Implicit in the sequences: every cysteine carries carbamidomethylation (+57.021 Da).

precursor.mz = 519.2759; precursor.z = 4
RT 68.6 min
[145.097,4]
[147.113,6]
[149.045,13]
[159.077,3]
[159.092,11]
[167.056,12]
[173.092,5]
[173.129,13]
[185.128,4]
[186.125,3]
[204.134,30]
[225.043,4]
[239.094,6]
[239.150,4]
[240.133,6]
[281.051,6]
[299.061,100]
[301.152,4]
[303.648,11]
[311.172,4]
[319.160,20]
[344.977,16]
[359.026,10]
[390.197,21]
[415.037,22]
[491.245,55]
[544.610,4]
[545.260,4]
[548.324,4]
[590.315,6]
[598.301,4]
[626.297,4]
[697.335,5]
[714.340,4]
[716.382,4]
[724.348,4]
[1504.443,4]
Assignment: QKAEWALLKDAETVTADGK
Assignment confidence: good, 90%
Modifications: none | Molecular formula: C91H148N24O31 | Calculated mass: 2073.0742 Da | Explained intensity: 45% | Bonds covered: 7 of 18 | From protein: Phosphoenolpyruvate-protein phosphotransferase (ptsI, P45595) | Protein positions: 251-269 | Order not shown by the fragments: Q1-W5, A6-T13
Ion assignments: {"internal-TA-CO": 145.097, "y1": 147.113, "immonium W": 159.092, "internal-TA": 173.092, "internal-AL": 185.128, "y2-H2O": 186.125, "y2": 204.134, "b2-H2O": 239.150, "b2-NH3": 240.133, "y3-H2O": 301.152, "b3-NH3": 311.172, "y3": 319.160, "y4": 390.197, "y5": 491.245, "y6": 590.315, "b5-NH3": 626.297, "b6-NH3": 697.335, "y14(2+)": 716.382}

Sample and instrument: The sample derives from Streptococcus mutans serotype C. Conditions of this sample: material: cytoplasmic membrane; medium: Terleckyj defined medium; genotype: sfp deletion. The protein sample was treated with trypsin for digestion. Spectra were acquired on Q Exactive HF.